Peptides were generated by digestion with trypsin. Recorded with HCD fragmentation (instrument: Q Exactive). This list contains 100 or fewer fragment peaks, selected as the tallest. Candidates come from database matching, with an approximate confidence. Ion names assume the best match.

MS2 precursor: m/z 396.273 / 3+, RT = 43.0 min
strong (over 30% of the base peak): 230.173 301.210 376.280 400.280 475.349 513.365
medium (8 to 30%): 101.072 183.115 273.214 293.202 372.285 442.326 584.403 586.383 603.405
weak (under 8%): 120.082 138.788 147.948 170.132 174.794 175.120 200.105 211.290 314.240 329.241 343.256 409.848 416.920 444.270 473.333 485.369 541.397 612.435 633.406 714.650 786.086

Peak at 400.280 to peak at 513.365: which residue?
Difference 113.085, in line with leucine or isoleucine (L/I) (residue mass 113.084).

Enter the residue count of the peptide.
7 amino acid residues.

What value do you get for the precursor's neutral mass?
The value is 1185.797 Da, the product of (m/z − 1.00728) and 3.

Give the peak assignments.
m/z 376.280: y(1)
m/z 475.349: y(2)
m/z 603.405: y(3)
m/z 301.210: b(1)
m/z 400.280: b(2)
m/z 513.365: b(3)
m/z 584.403: b(4)
m/z 586.383: y(3)-NH3
m/z 273.214: a(1)
m/z 372.285: a(2)
m/z 485.369: a(3)
m/z 200.105: internal AQ
m/z 101.072: imm. Q
m/z 230.173: whole tag

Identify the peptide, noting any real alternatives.
(tmt)-AVLAQVK(tmt)
Probability: 99%